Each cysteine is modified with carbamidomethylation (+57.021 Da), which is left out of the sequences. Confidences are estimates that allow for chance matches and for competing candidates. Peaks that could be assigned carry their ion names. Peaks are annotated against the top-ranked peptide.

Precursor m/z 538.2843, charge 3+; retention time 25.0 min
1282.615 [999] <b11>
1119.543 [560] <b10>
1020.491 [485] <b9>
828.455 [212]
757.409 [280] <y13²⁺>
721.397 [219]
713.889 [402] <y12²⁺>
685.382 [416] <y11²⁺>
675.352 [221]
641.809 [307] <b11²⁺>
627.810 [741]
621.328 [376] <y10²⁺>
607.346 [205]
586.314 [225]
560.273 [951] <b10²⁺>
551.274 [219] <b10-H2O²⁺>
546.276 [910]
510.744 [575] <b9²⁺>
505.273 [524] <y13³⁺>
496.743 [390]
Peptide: [Acetyl]-GSGKERDTFVYLAK
Match probability: 99%
Precursor mass error: +3.3 ppm | Intensity explained: 66% | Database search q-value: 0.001 | Measured neutral mass: 1611.831 Da

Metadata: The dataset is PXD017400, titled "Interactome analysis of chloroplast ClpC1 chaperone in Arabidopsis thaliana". This sample is of Arabidopsis thaliana origin. Strep-Tactin XT affinity purification, SDS-PAGE, 6 gel slices per lane, in-gel trypsin digestion, nanoLC C18 100 min gradient, Q Exactive data-dependent MS/MS. Experimental condition: material: rosette leaf, StrepTactin affinity eluate. Proteins were cut into peptides with trypsin. Instrument used: Q Exactive.